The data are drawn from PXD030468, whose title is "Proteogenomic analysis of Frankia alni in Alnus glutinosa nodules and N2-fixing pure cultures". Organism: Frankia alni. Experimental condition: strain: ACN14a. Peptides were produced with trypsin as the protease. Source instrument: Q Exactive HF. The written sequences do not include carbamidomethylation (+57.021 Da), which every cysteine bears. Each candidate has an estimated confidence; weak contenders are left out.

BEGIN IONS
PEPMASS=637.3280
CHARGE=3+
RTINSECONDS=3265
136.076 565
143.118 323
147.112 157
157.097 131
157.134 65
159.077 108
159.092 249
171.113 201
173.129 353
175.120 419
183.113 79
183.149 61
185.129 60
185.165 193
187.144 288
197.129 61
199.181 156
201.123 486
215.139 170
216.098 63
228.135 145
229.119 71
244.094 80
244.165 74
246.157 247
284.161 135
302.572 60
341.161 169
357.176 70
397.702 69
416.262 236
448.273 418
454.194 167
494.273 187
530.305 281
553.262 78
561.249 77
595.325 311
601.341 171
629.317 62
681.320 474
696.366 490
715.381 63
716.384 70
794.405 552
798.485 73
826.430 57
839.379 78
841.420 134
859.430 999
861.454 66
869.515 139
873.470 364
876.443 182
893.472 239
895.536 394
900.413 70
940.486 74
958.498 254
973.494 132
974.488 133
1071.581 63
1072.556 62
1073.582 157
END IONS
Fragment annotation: y1 = 175.120, y2 = 246.157, y4 = 494.273, y5 = 595.325, y6 = 696.366, y7 = 859.430, y8 = 958.498, y9 = 1071.581, y16++ = 876.443, b2 = 159.077, b9 = 839.379, y7-H2O = 841.420, y8-H2O = 940.486, a3 = 228.135, internal PPGSD = 454.194, internal PPGSDV = 553.262, Imm-Y = 136.076
Assignment: SAPPGSDVQLVYTTTFAR [secure, 99%]
Modifications: none | Formula: C85H132N22O28 | Precursor error: +2.1 ppm | Share of listed intensity explained: 36% | Backbone bonds with an ion: 9 of 17 | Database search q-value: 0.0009